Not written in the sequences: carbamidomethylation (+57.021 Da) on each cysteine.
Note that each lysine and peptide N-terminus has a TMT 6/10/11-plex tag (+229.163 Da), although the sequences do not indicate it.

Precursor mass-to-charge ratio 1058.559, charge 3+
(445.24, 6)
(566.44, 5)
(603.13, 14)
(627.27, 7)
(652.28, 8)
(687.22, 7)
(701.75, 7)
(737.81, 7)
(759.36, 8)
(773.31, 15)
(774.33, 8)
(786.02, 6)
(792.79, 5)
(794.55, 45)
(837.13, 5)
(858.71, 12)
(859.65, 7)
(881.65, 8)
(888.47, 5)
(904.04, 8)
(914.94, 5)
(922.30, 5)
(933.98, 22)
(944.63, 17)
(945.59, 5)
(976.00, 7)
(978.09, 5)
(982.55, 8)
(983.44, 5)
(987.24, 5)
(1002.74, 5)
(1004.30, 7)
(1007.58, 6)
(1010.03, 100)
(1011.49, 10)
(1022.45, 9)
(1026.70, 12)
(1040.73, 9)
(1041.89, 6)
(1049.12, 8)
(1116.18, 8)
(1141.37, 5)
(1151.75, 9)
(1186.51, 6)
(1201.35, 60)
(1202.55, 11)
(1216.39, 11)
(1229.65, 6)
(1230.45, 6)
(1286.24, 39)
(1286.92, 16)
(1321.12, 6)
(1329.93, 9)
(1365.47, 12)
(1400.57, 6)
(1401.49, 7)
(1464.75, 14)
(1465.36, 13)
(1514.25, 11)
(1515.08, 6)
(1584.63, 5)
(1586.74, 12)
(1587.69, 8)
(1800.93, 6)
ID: SENVKDEITIEGNDIDAVGLSAAQVQ
Confidence: 0.99
Other candidates: none
Chemical formula: C129[13C]8H227N33[15N]2O50
Explained intensity: 43%
Protein: 60S ribosomal protein L9 (PAPYR_7380, A0ABQ8UD58)
Organism: Paratrimastix pyriformis
Precursor neutral mass: 3172.655 Da
Termini: one end was not made by the enzyme
Fragment annotation: 445.24 is y4; 566.44 is b6++; 603.13 is y6; 687.22 is b8++; 737.81 is b9++; 773.31 is y8; 774.33 is y8 13C; 794.55 is b10++; 858.71 is b11++; 944.63 is b13++; 1116.18 is b16++; 1151.75 is b17++; 1201.35 is b18++; 1229.65 is b19++; 1286.24 is b20++; 1329.93 is b21++; 1365.47 is b22++; 1464.75 is b24++; 1514.25 is b25++; 1586.74 is y16; 1800.93 is y18

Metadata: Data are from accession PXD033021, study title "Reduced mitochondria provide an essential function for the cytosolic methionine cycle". Derived from Paratrimastix pyriformis. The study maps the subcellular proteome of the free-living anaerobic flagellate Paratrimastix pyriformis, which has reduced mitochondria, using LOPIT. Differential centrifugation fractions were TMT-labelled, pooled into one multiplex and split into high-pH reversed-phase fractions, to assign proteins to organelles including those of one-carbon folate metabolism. Conditions of this sample: material: cells; tmt channels: differential centrifugation subcellular fractions (LOPIT). Protease for the digest: trypsin. These are CID spectra acquired on Orbitrap Fusion. MS2 resolution: low (0.5 m/z tolerance).